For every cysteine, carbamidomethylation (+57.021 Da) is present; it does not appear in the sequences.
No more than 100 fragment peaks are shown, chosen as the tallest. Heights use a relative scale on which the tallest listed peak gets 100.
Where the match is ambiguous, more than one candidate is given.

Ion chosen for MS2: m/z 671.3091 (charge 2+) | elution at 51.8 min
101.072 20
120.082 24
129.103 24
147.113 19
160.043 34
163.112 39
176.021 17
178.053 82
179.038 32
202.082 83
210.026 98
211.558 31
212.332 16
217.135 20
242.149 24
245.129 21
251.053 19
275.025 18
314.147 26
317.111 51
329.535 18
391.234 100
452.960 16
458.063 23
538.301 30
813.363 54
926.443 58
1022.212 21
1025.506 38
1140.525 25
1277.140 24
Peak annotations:
- y1, 147.113
- y3, 391.234
- y4, 538.301
- y6, 813.363
- y7, 926.443
- y8, 1025.506
- y9, 1140.525
- b2, 202.082
- b3, 317.111
- y1-18, 129.103
- internal FP-28, 217.135
- internal FP, 245.129
- immonium F, 120.082
Candidate: NSDVICDFPFK (99%)
Mods: only the fixed ones
Precursor error: -2.6 ppm
Neutral mass: 1340.604 Da
Order taken from the database: N1-S2, C6-D7, P9-F10

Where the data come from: Proteins were cut into peptides with trypsin. Fragment spectra were generated by HCD and measured on Q Exactive.